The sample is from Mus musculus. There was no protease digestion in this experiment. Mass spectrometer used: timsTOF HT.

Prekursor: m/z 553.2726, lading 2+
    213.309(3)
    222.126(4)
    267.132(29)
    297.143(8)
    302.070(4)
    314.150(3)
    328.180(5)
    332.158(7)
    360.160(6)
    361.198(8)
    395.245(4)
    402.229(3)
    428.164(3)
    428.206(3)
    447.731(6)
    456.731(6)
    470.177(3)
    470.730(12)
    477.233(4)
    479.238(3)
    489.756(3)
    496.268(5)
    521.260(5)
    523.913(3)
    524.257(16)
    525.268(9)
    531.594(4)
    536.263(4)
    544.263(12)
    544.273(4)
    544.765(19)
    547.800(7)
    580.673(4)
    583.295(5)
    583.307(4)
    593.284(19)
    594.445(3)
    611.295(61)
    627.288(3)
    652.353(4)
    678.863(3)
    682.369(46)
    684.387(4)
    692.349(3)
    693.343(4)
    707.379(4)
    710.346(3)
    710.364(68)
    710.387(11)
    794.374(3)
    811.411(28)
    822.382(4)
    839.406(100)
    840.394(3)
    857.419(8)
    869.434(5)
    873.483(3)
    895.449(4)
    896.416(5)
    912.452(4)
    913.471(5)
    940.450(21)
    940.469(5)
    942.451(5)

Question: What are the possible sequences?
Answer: RGFYSVETF
Conf.: firm
Next best: none

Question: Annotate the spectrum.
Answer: y_2 = 267.132, b_3 = 361.198, b_4 = 524.257, b_5 = 611.295, b_6 = 710.364, b_7 = 839.406, b_8 = 940.450, b_8++ = 470.730, y_4-H2O = 477.233, b_5-H2O = 593.284, b_5-H2O++ = 297.143, b_6-H2O = 692.349, b_6-NH3 = 693.343, b_7-NH3 = 822.382, a_4 = 496.268, a_5 = 583.295, a_6 = 682.369, a_7 = 811.411, a_8 = 912.452, p-H2O++ = 544.263

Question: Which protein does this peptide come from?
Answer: Serine/threonine-protein phosphatase 4 catalytic subunit (Ppp4c, P97470), residues 86 to 94.

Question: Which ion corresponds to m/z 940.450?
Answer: You are looking at b_8 at m/z 940.450, which corresponds to the first 8 residues (RGFYSVET), charge 1+.

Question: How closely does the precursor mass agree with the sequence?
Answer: m/z calculated: 553.2693. Resulting error: +6.0 ppm.

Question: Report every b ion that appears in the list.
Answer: b3, b4, b5, b6, b7 and b8.